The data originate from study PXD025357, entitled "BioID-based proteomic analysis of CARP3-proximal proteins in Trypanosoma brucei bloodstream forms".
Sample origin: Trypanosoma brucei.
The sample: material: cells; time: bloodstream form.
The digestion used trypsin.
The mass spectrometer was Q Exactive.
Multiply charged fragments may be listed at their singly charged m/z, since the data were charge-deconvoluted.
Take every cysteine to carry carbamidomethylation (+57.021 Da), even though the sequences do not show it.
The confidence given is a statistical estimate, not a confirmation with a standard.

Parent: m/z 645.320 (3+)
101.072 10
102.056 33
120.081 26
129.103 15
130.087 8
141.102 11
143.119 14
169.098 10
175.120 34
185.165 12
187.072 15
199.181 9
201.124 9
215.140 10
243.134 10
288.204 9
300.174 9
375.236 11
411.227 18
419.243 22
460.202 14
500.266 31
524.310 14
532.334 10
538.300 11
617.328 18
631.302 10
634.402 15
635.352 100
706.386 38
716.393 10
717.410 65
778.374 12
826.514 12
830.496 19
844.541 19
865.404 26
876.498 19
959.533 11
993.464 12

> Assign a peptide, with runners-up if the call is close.
LWCVETGEELANIMLR
ID confidence: almost certain
Next best: none found

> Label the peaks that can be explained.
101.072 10 unassigned
102.056 33 imm. E
120.081 26 unassigned
129.103 15 unassigned
130.087 8 unassigned
141.102 11 unassigned
143.119 14 unassigned
169.098 10 unassigned
175.120 34 y1
185.165 12 unassigned
187.072 15 unassigned
199.181 9 unassigned
201.124 9 unassigned
215.140 10 unassigned
243.134 10 unassigned
288.204 9 y2
300.174 9 b2
375.236 11 unassigned
411.227 18 unassigned
419.243 22 y3
460.202 14 b3
500.266 31 unassigned
524.310 14 unassigned
532.334 10 y4
538.300 11 unassigned
617.328 18 unassigned
631.302 10 unassigned
634.402 15 unassigned
635.352 100 unassigned
706.386 38 unassigned
716.393 10 unassigned
717.410 65 y6
778.374 12 unassigned
826.514 12 unassigned
830.496 19 y7
844.541 19 unassigned
865.404 26 unassigned
876.498 19 unassigned
959.533 11 y8
993.464 12 unassigned

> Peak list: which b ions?
b2 and b3.

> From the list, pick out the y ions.
y1, y2, y3, y4, y6, y7 and y8.

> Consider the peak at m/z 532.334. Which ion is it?
Ion y4 is the peak at m/z 532.334: the last 4 residues (IMLR), charge 1+.